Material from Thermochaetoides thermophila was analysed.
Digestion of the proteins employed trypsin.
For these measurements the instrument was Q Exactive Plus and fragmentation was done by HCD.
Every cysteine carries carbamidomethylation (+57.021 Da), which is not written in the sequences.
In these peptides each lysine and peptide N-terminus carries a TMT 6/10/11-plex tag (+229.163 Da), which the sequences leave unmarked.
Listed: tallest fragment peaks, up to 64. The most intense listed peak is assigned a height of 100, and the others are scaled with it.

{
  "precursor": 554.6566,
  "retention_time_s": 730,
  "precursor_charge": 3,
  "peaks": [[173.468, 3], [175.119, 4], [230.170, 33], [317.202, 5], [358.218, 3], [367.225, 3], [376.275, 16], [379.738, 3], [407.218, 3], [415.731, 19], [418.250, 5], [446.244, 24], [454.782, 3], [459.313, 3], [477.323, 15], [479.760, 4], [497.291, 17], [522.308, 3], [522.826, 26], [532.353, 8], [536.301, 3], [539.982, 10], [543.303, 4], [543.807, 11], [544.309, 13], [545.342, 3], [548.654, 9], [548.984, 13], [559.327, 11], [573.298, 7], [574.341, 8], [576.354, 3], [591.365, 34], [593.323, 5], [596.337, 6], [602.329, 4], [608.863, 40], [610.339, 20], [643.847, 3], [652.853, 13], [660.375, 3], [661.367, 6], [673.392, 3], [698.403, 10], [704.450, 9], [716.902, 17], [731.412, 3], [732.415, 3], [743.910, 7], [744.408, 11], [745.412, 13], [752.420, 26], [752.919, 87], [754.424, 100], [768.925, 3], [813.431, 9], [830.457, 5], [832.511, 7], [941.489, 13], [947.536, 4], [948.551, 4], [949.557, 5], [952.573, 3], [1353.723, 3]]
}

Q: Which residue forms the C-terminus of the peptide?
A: Lysine, written K.

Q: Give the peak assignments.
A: 376.275 (y1), 477.323 (y2), 591.365 (y3), 704.450 (y4), 832.511 (y5), 947.536 (y6), 608.863 (y8²⁺), 317.202 (b1), 446.244 (b2), 559.327 (b3), 358.218 (b4²⁺), 830.457 (b5), 415.731 (b5²⁺), 479.760 (b6²⁺), 536.301 (b7²⁺), 593.323 (b8²⁺), 643.847 (b9²⁺), 459.313 (y2-H2O), 574.341 (y3-NH3), 543.807 (y7-NH3²⁺), 698.403 (b4-NH3), 813.431 (b5-NH3), 407.218 (b5-NH3²⁺), 941.489 (b6-NH3), 418.250 (a2), 548.654 (parent-H2O³⁺), 548.984 (parent-NH3³⁺), 230.170 (tag ion), 544.309 (y7-NH3²⁺+i)

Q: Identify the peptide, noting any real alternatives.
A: SEIRDQINTK
Estimated probability: 99%
Competing matches: none close